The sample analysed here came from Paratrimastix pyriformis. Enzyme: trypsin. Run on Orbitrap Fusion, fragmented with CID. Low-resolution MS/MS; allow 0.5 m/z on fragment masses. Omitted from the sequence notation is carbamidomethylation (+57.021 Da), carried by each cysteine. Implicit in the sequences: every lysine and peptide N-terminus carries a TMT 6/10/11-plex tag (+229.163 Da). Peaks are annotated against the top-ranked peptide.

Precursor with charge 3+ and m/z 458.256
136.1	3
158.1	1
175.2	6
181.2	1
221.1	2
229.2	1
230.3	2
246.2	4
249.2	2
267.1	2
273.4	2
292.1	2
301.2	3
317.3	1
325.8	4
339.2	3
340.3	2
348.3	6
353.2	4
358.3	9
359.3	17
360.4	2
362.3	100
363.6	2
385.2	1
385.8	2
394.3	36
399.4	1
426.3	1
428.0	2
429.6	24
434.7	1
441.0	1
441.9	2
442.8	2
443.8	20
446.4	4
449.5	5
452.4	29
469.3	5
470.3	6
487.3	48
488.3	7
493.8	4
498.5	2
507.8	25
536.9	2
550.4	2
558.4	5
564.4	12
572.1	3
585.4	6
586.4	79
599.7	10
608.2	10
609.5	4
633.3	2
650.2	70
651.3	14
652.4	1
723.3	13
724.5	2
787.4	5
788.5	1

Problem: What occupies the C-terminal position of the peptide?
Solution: Residue: arginine (R).

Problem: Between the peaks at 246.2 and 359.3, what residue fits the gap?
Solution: The residue mass of leucine or isoleucine (L/I) is 113.1, which matches the gap of 113.1.

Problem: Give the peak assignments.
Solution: 175.2 = y1 +R, 246.2 = y2 +A, 359.3 = y3 +L, 487.3 = y4 +Q, 650.2 = y5 +Y, 325.8 = y5++, 787.4 = y6 +H, 394.3 = y6++, 536.9 = y9++ +GVE, 301.2 = b1 +A, 358.3 = b2 +G, 586.4 = b4 +VE, 723.3 = b5 +H, 362.3 = b5++, 443.8 = b6++ +Y, 507.8 = b7++ +Q, 564.4 = b8++ +L, 599.7 = b9++ +A, 469.3 = y4-H2O, 470.3 = y4-NH3, 452.4 = parent-H2O+++, 136.1 = immonium Y, 360.4 = y3 iso1, 488.3 = y4 iso1, 651.3 = y5 iso1, 724.5 = b5 iso1, 788.5 = y6 iso1

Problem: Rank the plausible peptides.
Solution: AGVEHYQLAR
Match probability: 0.99
Close rivals: none found